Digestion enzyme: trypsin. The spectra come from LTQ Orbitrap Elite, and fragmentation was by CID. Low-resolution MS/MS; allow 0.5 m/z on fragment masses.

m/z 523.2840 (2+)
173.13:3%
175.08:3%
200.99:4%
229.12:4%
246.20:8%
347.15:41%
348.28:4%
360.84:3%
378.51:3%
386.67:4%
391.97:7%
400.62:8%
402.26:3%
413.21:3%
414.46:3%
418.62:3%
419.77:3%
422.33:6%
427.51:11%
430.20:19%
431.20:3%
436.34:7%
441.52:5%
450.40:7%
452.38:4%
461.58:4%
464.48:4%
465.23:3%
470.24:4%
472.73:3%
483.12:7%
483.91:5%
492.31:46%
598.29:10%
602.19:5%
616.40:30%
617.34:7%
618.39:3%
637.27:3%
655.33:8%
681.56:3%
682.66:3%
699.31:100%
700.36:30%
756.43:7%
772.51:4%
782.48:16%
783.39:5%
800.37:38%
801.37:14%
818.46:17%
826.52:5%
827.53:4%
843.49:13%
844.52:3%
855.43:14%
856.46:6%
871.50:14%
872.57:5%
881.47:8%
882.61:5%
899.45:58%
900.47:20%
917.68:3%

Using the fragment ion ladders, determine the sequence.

Precursor neutral mass is 1044.553 Da (m/z 523.2840, charge state 2+).

y series, reading in from the C-terminus, initial value water plus a proton (19.018):
y2 246.20: +227.18 = a gap that could be A + R, or K/Q + V, or L/I + N
y3 347.15: +100.95 = T
y ion 616.40: +269.25 = a gap that could be L/I + R
y ion 772.51: +156.11 = R
y ion 843.49: +70.98 = A
From the final y ion to the full peptide (MH+): 202.07 = a gap that could be A + M, or D + S, or T + T

b fragments, read from the N-terminus, starting with one proton (1.007):
b ion 430.20: +429.19 = a gap, not read here
b ion 699.31: +269.11 = a gap that could be L/I + R
b ion 800.37: +101.06 = T
b ion 899.45: +99.08 = V
From the final b ion to the whole peptide (MH+ minus water): 128.10 = K/Q

Reading, N- to C-terminus: [202.07 Da]AR[269.11 Da]TV(K/Q) (unresolved stretches are given as masses).

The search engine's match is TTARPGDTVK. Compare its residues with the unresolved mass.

202.07 = TT (calculated 202.095)
269.11 = PGD (calculated 269.101)
The peptide's calculated mass is 1044.556 Da.

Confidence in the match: 99%
Peak assignments:
- 246.20: y2
- 347.15: y3
- 616.40: y6
- 772.51: y7
- 386.67: y7^2
- 843.49: y8
- 472.73: y9^2
- 430.20: b4
- 699.31: b7
- 800.37: b8
- 400.62: b8^2
- 899.45: b9
- 229.12: y2-NH3
- 598.29: y6-H2O
- 826.52: y8-NH3
- 413.21: b4-NH3
- 782.48: b8-H2O
- 881.47: b9-H2O
- 175.08: a2
- 402.26: a4
- 431.20: b4 13C
- 617.34: y6 13C
- 700.36: b7 13C
- 801.37: b8 13C
- 844.52: y8 13C
- 882.61: b9-H2O 13C
- 900.47: b9 13C